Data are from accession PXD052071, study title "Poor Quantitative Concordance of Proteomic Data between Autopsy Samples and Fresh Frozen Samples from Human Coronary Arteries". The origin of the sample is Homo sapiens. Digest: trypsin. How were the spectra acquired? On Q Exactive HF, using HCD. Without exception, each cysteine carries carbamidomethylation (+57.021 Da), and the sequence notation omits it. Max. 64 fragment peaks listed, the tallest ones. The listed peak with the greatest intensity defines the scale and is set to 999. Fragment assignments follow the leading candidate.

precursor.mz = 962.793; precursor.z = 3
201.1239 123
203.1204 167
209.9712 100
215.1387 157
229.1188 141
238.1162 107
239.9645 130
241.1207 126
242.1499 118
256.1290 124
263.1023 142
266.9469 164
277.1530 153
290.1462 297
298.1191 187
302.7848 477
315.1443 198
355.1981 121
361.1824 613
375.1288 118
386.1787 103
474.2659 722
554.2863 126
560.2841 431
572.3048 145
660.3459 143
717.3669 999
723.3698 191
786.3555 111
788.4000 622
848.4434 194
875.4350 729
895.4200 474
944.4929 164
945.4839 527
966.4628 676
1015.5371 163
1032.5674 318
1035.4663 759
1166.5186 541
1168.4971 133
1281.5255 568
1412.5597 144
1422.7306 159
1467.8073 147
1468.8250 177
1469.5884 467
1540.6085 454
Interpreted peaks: 290.1462 (y2 +DR), 361.1824 (y3 +A), 474.2659 (y4 +L), 660.3459 (y5 +W), 717.3669 (y6 +G), 788.4000 (y7 +A), 875.4350 (y8 +S), 1035.4663 (y9 +C), 1166.5186 (y10 +M), 1281.5255 (y11 +D), 1412.5597 (y12 +M), 1469.5884 (y13 +G), 1540.6085 (y14 +A), 572.3048 (b6), 848.4434 (b8 +LY), 1032.5674 (b10 +LA), 554.2863 (b6-H2O), 944.4929 (b9-NH3), 1015.5371 (b10-NH3), 242.1499 (QL internal), 277.1530 (LY internal), 315.1443 (WQ internal), 386.1787 (AWQ internal)
Ranked matches: {"LATTGQLYLAWQAGMDMCSAGWLADR": "fairly high"}
Modifications: only the fixed ones; Formula: C126H192N34O38S3; Monoisotopic mass: 2885.3299 Da; Intensity explained: 62%; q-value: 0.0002; Protein match: Aggrecan core protein (ACAN, P16112); Protein positions: 280-305; Residues whose order the peaks leave open: L1-Q6, L7-Y8, L9-A10, W11-Q12, D25-R26